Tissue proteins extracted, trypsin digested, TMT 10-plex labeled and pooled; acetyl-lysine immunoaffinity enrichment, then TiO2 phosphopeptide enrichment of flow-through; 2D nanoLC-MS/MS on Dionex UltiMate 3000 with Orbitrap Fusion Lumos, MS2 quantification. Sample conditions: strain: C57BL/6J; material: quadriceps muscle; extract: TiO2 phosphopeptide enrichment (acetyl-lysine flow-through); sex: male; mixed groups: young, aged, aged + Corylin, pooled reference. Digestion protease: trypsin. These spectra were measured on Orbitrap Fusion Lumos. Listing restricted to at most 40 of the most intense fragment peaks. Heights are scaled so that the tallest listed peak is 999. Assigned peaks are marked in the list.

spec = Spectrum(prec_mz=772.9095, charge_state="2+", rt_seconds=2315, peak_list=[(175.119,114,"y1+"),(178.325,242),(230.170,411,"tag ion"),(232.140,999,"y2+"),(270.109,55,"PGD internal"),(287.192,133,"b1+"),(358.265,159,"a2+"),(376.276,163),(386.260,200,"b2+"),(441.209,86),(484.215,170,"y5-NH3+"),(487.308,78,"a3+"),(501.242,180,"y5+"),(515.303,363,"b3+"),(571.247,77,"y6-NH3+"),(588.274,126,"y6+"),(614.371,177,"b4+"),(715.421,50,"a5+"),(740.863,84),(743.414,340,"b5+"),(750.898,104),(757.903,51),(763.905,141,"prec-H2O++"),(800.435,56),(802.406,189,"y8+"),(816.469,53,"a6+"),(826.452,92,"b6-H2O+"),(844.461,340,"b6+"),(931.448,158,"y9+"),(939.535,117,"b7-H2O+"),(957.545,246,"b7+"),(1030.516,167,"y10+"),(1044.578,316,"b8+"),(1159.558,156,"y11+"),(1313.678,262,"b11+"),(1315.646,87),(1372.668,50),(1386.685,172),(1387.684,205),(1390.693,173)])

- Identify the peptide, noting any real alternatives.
  [TMT6plex]-GVQ[Deamidated]VETISPGDGR (0.99)

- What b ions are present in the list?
  b1, b2, b3, b4, b5, b6, b7, b8 and b11.

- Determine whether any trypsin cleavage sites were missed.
  No missed cleavages.